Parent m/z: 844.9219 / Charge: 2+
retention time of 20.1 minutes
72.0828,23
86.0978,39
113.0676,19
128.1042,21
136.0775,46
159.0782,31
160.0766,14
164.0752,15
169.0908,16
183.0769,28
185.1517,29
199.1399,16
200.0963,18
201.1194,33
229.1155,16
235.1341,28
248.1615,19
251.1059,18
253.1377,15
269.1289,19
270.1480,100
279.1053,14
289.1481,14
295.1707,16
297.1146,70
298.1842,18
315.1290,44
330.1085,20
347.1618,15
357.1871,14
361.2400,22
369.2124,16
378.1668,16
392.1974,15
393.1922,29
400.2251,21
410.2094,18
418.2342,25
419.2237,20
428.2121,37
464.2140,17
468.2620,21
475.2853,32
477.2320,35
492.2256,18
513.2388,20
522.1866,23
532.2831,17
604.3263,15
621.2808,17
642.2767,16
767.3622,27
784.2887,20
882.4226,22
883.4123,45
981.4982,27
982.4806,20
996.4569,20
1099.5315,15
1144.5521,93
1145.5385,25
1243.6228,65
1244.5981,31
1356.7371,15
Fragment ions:
- y(2) +TK, 248.16
- y(3) +I, 361.24
- y(4) +N, 475.29
- y(5) +E, 604.33
- y(7) +DY, 882.42
- y(8) +V, 981.50
- y(9) +Y, 1144.55
- y(10) +V, 1243.62
- y(11) +I, 1356.74
- b(2) +GT, 159.08
- b(4)-H2O, 315.13
- b(5)-H2O, 428.21
- int. YVD, 378.17
- int. VYVD, 477.23
- int. DYEN, 522.19
- imm(V), 72.08
- imm(L/I), 86.10
- imm(Y), 136.08
- y(9) M+1, 1145.54
Matches:
  GTSSIVYVDYENITK (confidence 0.99)
Mods: none
Elemental formula: C75H117N17O27
Calculated mass: 1687.8305 Da
Intensity explained: 38%
Bonds covered: 10 of 14
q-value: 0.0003
Organism: Apis mellifera
Neutral mass: 1687.829 Da
Order not fixed by the main ion series: G1-T2, D9-Y10, T14-K15

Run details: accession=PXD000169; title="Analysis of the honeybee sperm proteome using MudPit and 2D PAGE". Biological source: Apis mellifera. The digest was prepared with trypsin.